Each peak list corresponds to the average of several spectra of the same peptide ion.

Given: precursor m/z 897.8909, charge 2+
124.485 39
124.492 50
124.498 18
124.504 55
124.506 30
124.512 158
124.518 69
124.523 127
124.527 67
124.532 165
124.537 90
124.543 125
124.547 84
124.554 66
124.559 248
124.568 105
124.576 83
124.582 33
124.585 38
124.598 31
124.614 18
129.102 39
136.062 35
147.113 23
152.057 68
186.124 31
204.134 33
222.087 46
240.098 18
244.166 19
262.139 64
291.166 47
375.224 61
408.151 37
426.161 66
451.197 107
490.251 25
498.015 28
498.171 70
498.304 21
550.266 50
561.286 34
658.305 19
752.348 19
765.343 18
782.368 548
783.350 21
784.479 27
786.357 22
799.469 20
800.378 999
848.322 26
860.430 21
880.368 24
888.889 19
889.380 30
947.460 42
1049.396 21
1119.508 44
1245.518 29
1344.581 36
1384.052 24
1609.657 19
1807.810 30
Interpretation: GKDSC(+57.02)QGDSGGPVVC(+57.02)SGK
How sure: 0.90
Other candidates: nothing close
Modified residues: carbamidomethylation on C5 and carbamidomethylation on C15
Molecular formula: C69H115N23O29S2
Monoisotopic mass: 1793.7672 Da
Share of listed intensity explained: 13%
Backbone bonds with an ion: 10 of 17
Fragment annotation: [(147.113, "y1"), (204.134, "y2"), (291.166, "y3"), (451.197, "y4"), (550.266, "y5"), (860.430, "y9"), (947.460, "y10"), (1119.508, "y12"), (1609.657, "y16"), (186.124, "b2"), (848.322, "b8"), (1049.396, "b11"), (1245.518, "b13"), (1344.581, "b14"), (129.102, "y1-H2O"), (888.889, "precursor-H2O++"), (889.380, "precursor-NH3++")]

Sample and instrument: Sample source (organism): Escherichia coli. The fragmentation method was HCD.